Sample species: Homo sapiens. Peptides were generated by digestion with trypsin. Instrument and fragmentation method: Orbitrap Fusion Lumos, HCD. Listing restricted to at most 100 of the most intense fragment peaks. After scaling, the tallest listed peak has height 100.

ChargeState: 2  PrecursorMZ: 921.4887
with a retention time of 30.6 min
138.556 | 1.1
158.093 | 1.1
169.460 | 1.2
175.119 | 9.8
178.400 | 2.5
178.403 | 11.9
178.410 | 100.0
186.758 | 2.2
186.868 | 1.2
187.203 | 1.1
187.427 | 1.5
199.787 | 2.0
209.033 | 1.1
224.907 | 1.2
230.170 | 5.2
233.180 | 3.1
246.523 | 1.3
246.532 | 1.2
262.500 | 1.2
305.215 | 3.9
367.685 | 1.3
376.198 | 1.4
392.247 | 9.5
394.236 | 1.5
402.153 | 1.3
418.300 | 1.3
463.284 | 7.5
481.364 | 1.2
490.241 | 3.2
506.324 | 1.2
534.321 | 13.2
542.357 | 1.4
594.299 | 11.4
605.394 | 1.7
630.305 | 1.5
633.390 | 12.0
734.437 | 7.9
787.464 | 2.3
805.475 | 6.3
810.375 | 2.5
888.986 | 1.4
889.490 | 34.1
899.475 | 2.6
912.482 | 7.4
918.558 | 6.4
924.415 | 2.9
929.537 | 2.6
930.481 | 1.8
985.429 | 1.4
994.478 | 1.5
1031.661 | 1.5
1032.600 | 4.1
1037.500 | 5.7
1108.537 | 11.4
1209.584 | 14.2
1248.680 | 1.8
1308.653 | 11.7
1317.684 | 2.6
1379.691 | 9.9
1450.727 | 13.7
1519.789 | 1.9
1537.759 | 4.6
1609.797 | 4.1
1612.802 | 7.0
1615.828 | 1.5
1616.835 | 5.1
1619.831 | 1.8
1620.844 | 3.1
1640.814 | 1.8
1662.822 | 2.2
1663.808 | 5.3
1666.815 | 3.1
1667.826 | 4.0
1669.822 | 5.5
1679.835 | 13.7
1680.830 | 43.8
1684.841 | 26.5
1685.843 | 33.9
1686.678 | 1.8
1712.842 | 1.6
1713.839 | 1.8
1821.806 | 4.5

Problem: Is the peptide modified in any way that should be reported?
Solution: Yes. Reportable: a TMTpro tag on the N-terminus.

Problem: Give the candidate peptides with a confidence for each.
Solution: [+304.2071]-SAAVTALNSESNFAR [almost certain]

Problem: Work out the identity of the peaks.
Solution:
| m/z | ion |
|---|---|
| 158.093 | y_1-NH3 |
| 175.119 | y_1 |
| 305.215 | whole tag |
| 376.198 | y_3-NH3 |
| 392.247 | b_1 |
| 463.284 | b_2 |
| 490.241 | y_4-NH3 |
| 506.324 | a_3 |
| 534.321 | b_3 |
| 594.299 | y_5 |
| 605.394 | a_4 |
| 633.390 | b_4 |
| 734.437 | b_5 |
| 787.464 | b_6-H2O |
| 805.475 | b_6 |
| 810.375 | y_7 |
| 912.482 | p-H2O++ |
| 918.558 | b_7 |
| 924.415 | y_8 |
| 1032.600 | b_8 |
| 1037.500 | y_9 |
| 1108.537 | y_10 |
| 1209.584 | y_11 |
| 1248.680 | b_10 |
| 1308.653 | y_12 |
| 1379.691 | y_13 |
| 1450.727 | y_14 |

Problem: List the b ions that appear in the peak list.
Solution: b1, b2, b3, b4, b5, b6, b7, b8 and b10.

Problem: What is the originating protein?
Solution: Citrate synthase, mitochondrial (CS, O75390), residues 169 to 183.

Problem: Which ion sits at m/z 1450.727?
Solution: That's y_14 at m/z 1450.727, in other words the last 14 residues (AAVTALNSESNFAR), charge 1+.

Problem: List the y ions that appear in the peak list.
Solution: y1, y5, y7, y8, y9, y10, y11, y12, y13 and y14.